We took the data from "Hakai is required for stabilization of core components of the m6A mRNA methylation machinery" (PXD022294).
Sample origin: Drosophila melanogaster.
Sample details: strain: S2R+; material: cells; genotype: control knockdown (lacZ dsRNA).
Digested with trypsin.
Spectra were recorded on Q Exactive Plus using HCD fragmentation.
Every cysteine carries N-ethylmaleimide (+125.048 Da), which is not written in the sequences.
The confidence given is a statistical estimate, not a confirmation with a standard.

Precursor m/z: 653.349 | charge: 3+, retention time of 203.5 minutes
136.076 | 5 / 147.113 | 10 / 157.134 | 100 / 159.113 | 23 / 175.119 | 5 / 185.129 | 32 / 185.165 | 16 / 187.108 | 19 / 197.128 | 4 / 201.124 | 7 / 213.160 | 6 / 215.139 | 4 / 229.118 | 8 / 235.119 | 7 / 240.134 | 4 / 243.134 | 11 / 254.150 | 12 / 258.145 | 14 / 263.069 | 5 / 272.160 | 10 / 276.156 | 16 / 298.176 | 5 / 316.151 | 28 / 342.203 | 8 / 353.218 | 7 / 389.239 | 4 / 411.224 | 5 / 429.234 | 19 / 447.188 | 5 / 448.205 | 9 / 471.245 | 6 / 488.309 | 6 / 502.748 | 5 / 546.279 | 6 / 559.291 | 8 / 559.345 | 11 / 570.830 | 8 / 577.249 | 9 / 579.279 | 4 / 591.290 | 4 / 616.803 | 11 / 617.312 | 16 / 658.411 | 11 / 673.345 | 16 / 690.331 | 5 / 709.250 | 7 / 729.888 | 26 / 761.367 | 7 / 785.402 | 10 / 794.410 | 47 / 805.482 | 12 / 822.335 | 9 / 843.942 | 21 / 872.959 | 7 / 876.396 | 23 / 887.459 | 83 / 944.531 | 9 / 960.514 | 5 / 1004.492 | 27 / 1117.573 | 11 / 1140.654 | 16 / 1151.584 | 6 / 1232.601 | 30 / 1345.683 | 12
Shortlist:
1. ALSVELIDIKDALEGDEK [0.99]
PTMs: none | Molecular formula: C85H144N20O32 | Theoretical neutral mass: 1957.0256 Da | Matched intensity: 77% | Backbone bonds with an ion: 15 of 17 | Protein: Gem-associated protein 5 (rig, Q86BY9) | Protein's organism: Drosophila melanogaster
Fragment assignments:
136.076 | 5 "none" / 147.113 | 10 "y1+" / 157.134 | 100 "a2+" / 159.113 | 23 "internal-SV-CO" / 175.119 | 5 "none" / 185.129 | 32 "b2+" / 185.165 | 16 "none" / 187.108 | 19 "internal-SV" / 197.128 | 4 "none" / 201.124 | 7 "internal-LS" / 213.160 | 6 "none" / 215.139 | 4 "internal-EL-CO" / 229.118 | 8 "internal-VE" / 235.119 | 7 "none" / 240.134 | 4 "none" / 243.134 | 11 "internal-EL" / 254.150 | 12 "b3-H2O+" / 258.145 | 14 "y2-H2O+" / 263.069 | 5 "none" / 272.160 | 10 "b3+" / 276.156 | 16 "y2+" / 298.176 | 5 "none" / 316.151 | 28 "internal-SVE" / 342.203 | 8 "internal-VEL" / 353.218 | 7 "b4-H2O+" / 389.239 | 4 "none" / 411.224 | 5 "none" / 429.234 | 19 "internal-LSVE" / 447.188 | 5 "none" / 448.205 | 9 "y4+" / 471.245 | 6 "internal-ELID" / 488.309 | 6 "none" / 502.748 | 5 "y9++" / 546.279 | 6 "none" / 559.291 | 8 "y10++" / 559.345 | 11 "none" / 570.830 | 8 "none" / 577.249 | 9 "y5+" / 579.279 | 4 "none" / 591.290 | 4 "none" / 616.803 | 11 "y11++" / 617.312 | 16 "none" / 658.411 | 11 "none" / 673.345 | 16 "y12++" / 690.331 | 5 "y6+" / 709.250 | 7 "none" / 729.888 | 26 "y13++" / 761.367 | 7 "y7+" / 785.402 | 10 "y14-H2O++" / 794.410 | 47 "y14++" / 805.482 | 12 "none" / 822.335 | 9 "none" / 843.942 | 21 "y15++" / 872.959 | 7 "none" / 876.396 | 23 "y8+" / 887.459 | 83 "y16++" / 944.531 | 9 "none" / 960.514 | 5 "none" / 1004.492 | 27 "y9+" / 1117.573 | 11 "y10+" / 1140.654 | 16 "none" / 1151.584 | 6 "none" / 1232.601 | 30 "y11+" / 1345.683 | 12 "y12+"
Probably mixed in: VLPHLQDSGGFFVAVLEK [z=3] - b2+ 213.160, y3+ 389.239, y4+ 488.309, y5+ 559.345, y6+ 658.411, y7+ 805.482, b11+ 1151.584